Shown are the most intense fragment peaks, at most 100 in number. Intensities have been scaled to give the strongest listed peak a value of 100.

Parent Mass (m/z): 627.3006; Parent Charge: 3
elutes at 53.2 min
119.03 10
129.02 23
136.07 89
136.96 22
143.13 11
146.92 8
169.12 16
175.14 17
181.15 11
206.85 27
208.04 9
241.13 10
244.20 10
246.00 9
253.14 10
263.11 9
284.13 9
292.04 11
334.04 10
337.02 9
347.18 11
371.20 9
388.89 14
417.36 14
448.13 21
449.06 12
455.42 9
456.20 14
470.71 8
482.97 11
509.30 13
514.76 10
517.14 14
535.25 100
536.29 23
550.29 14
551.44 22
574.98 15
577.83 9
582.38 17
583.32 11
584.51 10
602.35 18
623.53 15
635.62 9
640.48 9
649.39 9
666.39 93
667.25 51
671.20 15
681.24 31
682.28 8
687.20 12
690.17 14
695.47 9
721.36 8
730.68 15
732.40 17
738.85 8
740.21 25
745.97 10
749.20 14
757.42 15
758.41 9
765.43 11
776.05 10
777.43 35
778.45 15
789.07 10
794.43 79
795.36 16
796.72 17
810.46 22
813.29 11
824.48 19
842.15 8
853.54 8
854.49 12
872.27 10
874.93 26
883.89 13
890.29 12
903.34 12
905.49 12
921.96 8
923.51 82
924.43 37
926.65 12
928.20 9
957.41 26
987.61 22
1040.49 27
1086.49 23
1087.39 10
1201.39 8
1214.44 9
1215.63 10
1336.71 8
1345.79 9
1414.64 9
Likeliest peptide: VPPSQGDLEYQMSTTAR (99%)
PTMs: none
Chemical formula: C79H126N22O29S
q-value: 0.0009
Protein: Junction plakoglobin (JUP, P14923)
Protein's organism: Homo sapiens
Measured neutral mass: 1878.880 Da
Order not shown by the fragments: V1-Q5, G6-D7, L8-E9, Y10-Q11, T15-A16
Peak labels:
  535.25 y_5
  666.39 y_6
  136.07 immonium Y
  923.51 b_9
  794.43 y_7 or b_8
  667.25 y_6 13C
  924.43 b_9 13C
  777.43 y_7-NH3 or b_8-NH3
  681.24 b_7
  957.41 y_8
  536.29 y_5 13C
  1086.49 y_9 or b_10
  448.13 y_4
  175.14 y_1
  169.12 a_2
  509.30 b_5
  347.18 y_3
  1414.64 b_13-H2O
  682.28 b_7 13C
  853.54 b_16²⁺

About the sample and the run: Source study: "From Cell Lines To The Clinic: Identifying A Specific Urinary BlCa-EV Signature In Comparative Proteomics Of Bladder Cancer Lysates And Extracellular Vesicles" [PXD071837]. The sample was sourced from Homo sapiens. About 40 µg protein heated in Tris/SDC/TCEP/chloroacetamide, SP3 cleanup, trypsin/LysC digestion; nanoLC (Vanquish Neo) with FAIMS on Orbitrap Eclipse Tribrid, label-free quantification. The peptides come from proteins digested with trypsin. Acquisition details: instrument Orbitrap Eclipse, fragmentation HCD. Low-resolution MS/MS; allow 0.5 m/z on fragment masses.